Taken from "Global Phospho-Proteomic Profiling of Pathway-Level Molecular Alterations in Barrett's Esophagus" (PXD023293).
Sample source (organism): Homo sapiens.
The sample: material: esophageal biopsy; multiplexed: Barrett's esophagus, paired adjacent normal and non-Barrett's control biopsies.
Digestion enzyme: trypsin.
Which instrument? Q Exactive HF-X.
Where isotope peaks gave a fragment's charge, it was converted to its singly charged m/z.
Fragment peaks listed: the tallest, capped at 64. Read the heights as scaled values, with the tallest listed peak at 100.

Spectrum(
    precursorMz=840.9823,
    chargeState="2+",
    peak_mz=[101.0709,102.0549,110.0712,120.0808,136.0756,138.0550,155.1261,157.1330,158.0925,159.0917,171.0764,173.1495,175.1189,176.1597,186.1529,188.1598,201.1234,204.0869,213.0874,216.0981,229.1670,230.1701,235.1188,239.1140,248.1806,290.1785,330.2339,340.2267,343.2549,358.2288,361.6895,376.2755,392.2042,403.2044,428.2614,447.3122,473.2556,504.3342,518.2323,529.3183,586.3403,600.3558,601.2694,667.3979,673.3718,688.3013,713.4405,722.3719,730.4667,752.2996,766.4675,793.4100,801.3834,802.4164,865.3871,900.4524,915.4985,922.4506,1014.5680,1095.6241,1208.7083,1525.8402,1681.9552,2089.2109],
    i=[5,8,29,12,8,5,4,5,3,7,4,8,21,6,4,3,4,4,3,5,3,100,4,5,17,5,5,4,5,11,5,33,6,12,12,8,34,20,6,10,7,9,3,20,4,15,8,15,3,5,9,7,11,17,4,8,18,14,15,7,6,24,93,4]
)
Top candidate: (+229.16)-QDISELVYGAK(+229.16)
Est. probability: 99%
Share of listed intensity explained: 43% | Cleavages seen: 10 of 10 | From protein: Antithrombin-III (SERPINC1, P01008) | Location: 191-201 | Protein's organism: Homo sapiens | Measured neutral mass: 1679.950 Da | Order not fixed by the main ion series: none
Ion assignments: 376.2755 (y1+ +K(+229.16)), 447.3122 (y2+ +A), 504.3342 (y3+ +G), 667.3979 (y4+ +Y), 766.4675 (y5+ +V), 1095.6241 (y8+ +SEL), 1208.7083 (y9+ +I), 358.2288 (b1+ +(+229.16)-Q), 473.2556 (b2+ +D), 586.3403 (b3+ +I), 673.3718 (b4+ +S), 802.4164 (b5+ +E), 915.4985 (b6+ +L), 1014.5680 (b7+ +V), 330.2339 (a1+), 101.0709 (Imm-Q), 102.0549 (Imm-E), 136.0756 (Imm-Y), 230.1701 (whole tag)